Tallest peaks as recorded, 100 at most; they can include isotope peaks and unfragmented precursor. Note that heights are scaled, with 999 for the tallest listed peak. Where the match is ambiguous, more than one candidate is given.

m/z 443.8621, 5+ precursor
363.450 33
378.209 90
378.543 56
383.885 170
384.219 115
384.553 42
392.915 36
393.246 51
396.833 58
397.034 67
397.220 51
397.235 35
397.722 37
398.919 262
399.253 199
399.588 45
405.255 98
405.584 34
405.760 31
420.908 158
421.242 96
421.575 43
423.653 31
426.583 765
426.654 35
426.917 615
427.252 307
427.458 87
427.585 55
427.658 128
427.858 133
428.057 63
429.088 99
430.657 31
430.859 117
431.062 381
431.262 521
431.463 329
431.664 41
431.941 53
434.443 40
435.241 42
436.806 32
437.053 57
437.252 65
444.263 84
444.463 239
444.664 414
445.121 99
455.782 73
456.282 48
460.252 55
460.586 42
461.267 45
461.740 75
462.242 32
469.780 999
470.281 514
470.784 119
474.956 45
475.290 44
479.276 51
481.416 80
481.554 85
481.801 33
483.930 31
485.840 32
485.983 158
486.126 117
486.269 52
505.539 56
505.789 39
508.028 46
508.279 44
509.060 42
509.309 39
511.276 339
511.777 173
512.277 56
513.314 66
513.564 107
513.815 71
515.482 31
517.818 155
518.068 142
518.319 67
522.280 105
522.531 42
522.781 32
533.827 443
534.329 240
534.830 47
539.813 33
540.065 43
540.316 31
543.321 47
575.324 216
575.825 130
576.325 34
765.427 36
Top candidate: RLVRNGLEKKVEKSRKQM[Oxidation]
Estimated probability: 85%
Elemental formula: C93H171N33O27S
Precursor error: -0.1 ppm
Explained intensity: 63%
Source protein: 40S ribosomal protein S24 (CHLRE_10g456200v5, A8I0I1)
Taxon: Chlamydomonas reinhardtii
Precursor neutral mass: 2214.274 Da
What each peak is:
y9+++ 383.885
y9+++ isotope 384.219
y9+++ 2nd isotope 384.553
y6++ 397.220
y6++ isotope 397.722
b10+++ 398.919
b10+++ isotope 399.253
b10+++ 2nd isotope 399.588
b7++ 405.255
b7++ isotope 405.760
y10+++ 426.583
y10+++ isotope 426.917
y10+++ 2nd isotope 427.252
y10+++ 3rd isotope 427.585
prec-CH4SO^5 431.062
prec-CH4SO^5 isotope 431.262
prec-CH4SO^5 2nd isotope 431.463
prec-CH4SO^5 3rd isotope 431.664
b11+++ 431.941
b8-NH3++ 461.267
y7++ 461.740
y7++ isotope 462.242
b8++ 469.780
b8++ isotope 470.281
b8++ 2nd isotope 470.784
b12+++ 474.956
b12+++ isotope 475.290
y8-CH4SO++ 479.276
y8++ 511.276
y8++ isotope 511.777
y8++ 2nd isotope 512.277
b9++ 533.827
b9++ isotope 534.329
b9++ 2nd isotope 534.830
y9-CH4SO++ 543.321
y9++ 575.324
y9++ isotope 575.825
y9++ 2nd isotope 576.325

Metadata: Derived from Chlamydomonas reinhardtii. Sample conditions: run type: fraction series; strain: UTEX 90; material: whole-cell native extract; treatment: DSSO crosslinking (0.5 mM, 1 hour); extract: size exclusion chromatography fraction of native extract; fraction: SEC fraction 16. For digestion, chymotrypsin was used. Fragmentation: CID; instrument: Orbitrap Fusion Lumos.